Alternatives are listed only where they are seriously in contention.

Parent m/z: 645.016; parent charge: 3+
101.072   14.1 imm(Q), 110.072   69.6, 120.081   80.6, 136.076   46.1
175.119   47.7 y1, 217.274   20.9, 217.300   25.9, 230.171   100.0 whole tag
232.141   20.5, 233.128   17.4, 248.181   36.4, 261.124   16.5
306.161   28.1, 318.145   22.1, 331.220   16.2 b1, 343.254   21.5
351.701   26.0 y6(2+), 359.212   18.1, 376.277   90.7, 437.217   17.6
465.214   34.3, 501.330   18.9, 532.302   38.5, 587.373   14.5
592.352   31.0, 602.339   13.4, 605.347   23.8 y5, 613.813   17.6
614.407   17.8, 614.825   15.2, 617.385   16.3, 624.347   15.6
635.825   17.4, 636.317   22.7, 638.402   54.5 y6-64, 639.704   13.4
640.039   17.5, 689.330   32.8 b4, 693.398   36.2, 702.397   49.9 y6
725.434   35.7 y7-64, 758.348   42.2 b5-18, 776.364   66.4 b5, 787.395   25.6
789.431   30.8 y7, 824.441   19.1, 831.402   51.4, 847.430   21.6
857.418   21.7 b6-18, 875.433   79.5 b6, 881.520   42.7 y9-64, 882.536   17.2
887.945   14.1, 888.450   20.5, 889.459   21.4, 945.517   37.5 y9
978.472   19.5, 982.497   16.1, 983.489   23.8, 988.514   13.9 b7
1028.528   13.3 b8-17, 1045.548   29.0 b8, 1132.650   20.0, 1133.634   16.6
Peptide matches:
1. (tmt)-TDQDSVIGVSPAVM(ox)IR: 99%
Modifications: a TMT 6/10/11-plex tag on the N-terminus and oxidation on M14
Monoisotopic mass: 1932.0189 Da
Bond coverage: 10 of 15
Protein: MAP kinase-activating death domain protein (Madd, O08873)
Species: Rattus norvegicus
Observed mass: 1932.026 Da

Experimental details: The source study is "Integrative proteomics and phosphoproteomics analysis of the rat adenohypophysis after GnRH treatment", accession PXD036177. Organism(s): Rattus norvegicus. The proteins had been digested by trypsin. Acquisition details: instrument Q Exactive HF, fragmentation HCD.